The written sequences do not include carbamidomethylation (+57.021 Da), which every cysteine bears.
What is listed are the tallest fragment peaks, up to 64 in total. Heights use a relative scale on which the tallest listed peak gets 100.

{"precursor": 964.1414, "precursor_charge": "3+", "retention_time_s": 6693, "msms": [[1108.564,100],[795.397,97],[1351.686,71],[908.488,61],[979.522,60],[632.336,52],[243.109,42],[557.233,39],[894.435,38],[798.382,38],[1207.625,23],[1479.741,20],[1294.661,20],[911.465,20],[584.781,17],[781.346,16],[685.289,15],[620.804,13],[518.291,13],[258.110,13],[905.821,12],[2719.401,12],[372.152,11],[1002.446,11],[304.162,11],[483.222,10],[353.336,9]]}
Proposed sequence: NQENAQLIQEAATGAGSVEAIYNTLER (0.99)
Mods: none
Precursor error: -2.8 ppm
Cleavages seen: 17 of 26
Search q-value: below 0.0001
Source protein: 2-isopropylmalate synthase (leuA, P94565)
Residues: 413-439
Observed mass: 2889.402 Da
Ion assignments:
243.11 → b2
258.11 → internal QE
304.16 → y2
372.15 → b3
518.29 → y4
557.23 → b5
632.34 → y5
685.29 → b6
781.35 → b7-17
795.40 → y6
798.38 → b7
894.44 → b8-17
908.49 → y7
911.47 → b8
979.52 → y8
1108.56 → y9
1207.63 → y10
1294.66 → y11
1351.69 → y12
1479.74 → y14

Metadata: Species listed for the study: Escherichia coli and Bacillus subtilis subsp. subtilis 6051-HGW. Recorded for this sample: strain: ATCC 6051; material: cells; medium: Bacillus minimal medium with glucose; treatment: glucose-2-13C labeling; dose: 0% 13C2 glucose (natural abundance). The sample was digested using trypsin. Data were collected with HCD fragmentation on Q Exactive Plus.